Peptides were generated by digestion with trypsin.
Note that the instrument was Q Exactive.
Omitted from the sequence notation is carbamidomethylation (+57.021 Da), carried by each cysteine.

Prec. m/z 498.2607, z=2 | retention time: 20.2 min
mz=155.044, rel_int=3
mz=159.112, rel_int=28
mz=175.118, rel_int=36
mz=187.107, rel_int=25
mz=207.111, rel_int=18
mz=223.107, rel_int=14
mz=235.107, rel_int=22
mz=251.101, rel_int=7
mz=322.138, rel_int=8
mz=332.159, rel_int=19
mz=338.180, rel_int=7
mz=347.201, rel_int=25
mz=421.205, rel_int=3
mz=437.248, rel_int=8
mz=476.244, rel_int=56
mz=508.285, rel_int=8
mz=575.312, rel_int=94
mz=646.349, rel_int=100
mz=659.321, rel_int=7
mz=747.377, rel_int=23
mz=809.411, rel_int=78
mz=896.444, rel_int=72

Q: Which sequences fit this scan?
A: VSYAVEATR
Match confidence: near certain

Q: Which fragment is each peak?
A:
646.349,y6
575.312,y5
809.411,y7
896.444,y8
476.244,y4
175.118,y1
159.112,a2
187.107,b2
347.201,y3
235.107,internal-YA
332.159,b3-H2O
207.111,internal-YA-CO
223.107,internal-SY-CO
322.138,internal-SYA
251.101,internal-SY
421.205,b4

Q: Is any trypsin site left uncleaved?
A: Missed sites: 0.

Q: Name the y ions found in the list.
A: y1, y3, y4, y5, y6, y7 and y8.